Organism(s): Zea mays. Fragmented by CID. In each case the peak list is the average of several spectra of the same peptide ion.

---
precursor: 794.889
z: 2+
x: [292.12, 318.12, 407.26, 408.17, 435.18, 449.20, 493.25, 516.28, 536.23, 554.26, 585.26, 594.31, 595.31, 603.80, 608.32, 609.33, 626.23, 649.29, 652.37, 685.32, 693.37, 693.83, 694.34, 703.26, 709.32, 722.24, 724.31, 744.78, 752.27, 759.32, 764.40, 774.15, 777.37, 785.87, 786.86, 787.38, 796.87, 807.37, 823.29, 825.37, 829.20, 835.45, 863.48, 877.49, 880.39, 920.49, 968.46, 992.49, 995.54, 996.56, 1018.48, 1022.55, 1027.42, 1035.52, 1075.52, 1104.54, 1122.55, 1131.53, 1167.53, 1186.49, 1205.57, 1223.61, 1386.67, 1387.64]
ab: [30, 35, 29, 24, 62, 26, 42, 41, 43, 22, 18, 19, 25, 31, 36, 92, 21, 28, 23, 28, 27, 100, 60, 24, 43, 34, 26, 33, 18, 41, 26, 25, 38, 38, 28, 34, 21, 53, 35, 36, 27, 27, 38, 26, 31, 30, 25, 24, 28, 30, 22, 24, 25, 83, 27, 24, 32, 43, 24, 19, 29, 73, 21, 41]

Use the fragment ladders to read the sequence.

The 2+ precursor ion, m/z 794.889, has neutral mass 1587.763 Da.

From the C-terminus, the y series, with water plus one proton (19.018) as its origin:
y 493.25: +474.23 = residues not identified by this step
y 594.31: +101.06 = T
y 693.37: +99.06 = V
y 764.40: +71.03 = A
y 863.48: +99.08 = V
y 920.49: +57.01 = G
y 1035.52: +115.03 = tentatively D
y 1122.55: +87.03 = S
y 1223.61: +101.06 = T
y 1386.67: +163.06 = Y
Step from the last y ion to MH+: 202.10 = tentatively T + T

The b series goes from the N-terminus, and its starting value is a proton (1.007):
b 554.26: +553.25 = residues not identified by this step
b 825.37: +271.11 = a mass that would fit D + R

From these steps alone: [202.10 Da]YTS[115.03 Da]GVAVT[474.23 Da].

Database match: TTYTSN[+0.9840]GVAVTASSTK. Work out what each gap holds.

202.10: TT, 202.095 by calculation
115.03: N[+0.9840], 115.027 by calculation
474.23: ASSTK, 474.244 by calculation
Total: 1587.763 Da calculated, 1587.763 Da from the precursor.

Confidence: 0.99
Peak annotations: b4-H2O 449.20 | y5 493.25 | b5-H2O 536.23 | b5 554.26 | y6 594.31 | y13-NH3++ 603.80 | y14-NH3++ 685.32 | y7 693.37 | y14++ 693.83 | y14++ isotope 694.34 | y8 764.40 | parent-H2O++ 785.87 | b8-H2O 807.37 | b8 825.37 | y9 863.48 | y10 920.49 | y11-NH3 1018.48 | y11 1035.52 | y12-H2O 1104.54 | y12 1122.55 | b12 1167.53 | y13-H2O 1205.57 | y13 1223.61 | y14 1386.67